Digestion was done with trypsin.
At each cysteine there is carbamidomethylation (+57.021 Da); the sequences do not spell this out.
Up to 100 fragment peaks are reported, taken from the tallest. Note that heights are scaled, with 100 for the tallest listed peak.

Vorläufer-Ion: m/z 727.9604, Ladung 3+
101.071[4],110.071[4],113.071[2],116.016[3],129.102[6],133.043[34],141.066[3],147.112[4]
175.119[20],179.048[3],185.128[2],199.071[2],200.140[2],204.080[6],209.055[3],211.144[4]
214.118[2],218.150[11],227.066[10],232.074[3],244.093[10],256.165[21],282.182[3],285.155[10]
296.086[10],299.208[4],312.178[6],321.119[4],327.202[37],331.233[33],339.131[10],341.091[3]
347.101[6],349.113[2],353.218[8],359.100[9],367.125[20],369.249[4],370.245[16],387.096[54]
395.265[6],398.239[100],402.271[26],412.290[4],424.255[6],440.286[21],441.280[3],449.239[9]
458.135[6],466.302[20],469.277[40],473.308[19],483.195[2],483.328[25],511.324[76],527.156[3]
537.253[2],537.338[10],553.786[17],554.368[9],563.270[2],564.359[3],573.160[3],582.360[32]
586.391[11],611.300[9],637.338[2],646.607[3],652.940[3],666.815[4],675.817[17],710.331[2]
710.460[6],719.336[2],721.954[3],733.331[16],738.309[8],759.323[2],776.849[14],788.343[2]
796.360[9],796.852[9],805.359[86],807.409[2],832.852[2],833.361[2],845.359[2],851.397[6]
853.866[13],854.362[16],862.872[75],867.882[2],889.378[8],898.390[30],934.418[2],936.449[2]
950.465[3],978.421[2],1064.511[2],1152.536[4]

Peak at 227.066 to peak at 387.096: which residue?
Subtraction gives 160.030, which matches the residue mass of cysteine (C) with carbamidomethylation (160.031).

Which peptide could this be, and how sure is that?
{"[-17.0265]-QDCADGSDEDRVLCEHHR": "99%"}

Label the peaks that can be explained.
ion	m/z
y13(2+)	805.36
y14(2+)	862.87
b3	387.10
Imm-C(cam)	133.04
y15(2+)	898.39
y1	175.12
y8(2+)	553.79
y10(2+)	675.82
y11(2+)	733.33
y14-17(2+)	854.36
y12(2+)	776.85
y14-18(2+)	853.87
internal ADG	244.09
b2	227.07
a3	359.10
y9(2+)	611.30
y13-18(2+)	796.36
y13-17(2+)	796.85
y3	449.24
y5	738.31
y15-18(2+)	889.38
internal DCA	347.10
y6	851.40
b4	458.14
y2	312.18
Imm-H	110.07
Imm-Q	101.07
y10-18(2+)	666.82
b5	573.16
y7	950.47
precursor-18(3+)	721.95
b2-18	209.06
a2	199.07

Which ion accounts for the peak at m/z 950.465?
The peak at m/z 950.465 comes from y7, that is, the last 7 residues (VLCEHHR), charge 1+.

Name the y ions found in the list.
y1, y2, y3, y5, y6, y7, y8, y9, y10, y11, y12, y13, y14 and y15.

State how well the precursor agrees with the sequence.
The calculated m/z comes out at 727.9606, for an error of -0.3 ppm.